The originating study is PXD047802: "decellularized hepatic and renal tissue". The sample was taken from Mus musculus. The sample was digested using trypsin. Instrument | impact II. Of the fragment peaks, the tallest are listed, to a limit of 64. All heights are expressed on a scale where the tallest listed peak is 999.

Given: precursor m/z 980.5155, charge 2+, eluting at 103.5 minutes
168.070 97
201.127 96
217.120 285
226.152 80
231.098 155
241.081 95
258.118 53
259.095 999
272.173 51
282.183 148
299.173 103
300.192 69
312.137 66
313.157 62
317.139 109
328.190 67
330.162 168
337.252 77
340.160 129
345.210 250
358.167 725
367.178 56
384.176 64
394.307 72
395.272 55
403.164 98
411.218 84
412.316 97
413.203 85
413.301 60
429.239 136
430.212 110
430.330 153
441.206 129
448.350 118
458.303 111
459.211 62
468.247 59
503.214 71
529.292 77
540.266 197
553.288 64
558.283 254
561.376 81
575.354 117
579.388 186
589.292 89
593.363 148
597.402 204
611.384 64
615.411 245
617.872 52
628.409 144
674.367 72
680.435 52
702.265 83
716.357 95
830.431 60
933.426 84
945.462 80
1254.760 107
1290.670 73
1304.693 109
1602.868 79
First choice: EEVVTIDTWMQGLLKPT (moderate, 80%)
Fragment matches:
mz,ion
217.120,y(2)
345.210,y(3)
458.303,y(4)
628.409,y(6)
1602.868,y(14)
259.095,b(2)
358.167,b(3)
558.283,b(5)
328.190,y(3)-NH3
611.384,y(6)-NH3
241.081,b(2)-H2O
540.266,b(5)-H2O
231.098,a(2)
201.127,int(VT)
299.173,int(QGL)
403.164,int(DTW)
429.239,int(EVVT)
430.212,int(MQGL)
503.214,int(WMQG)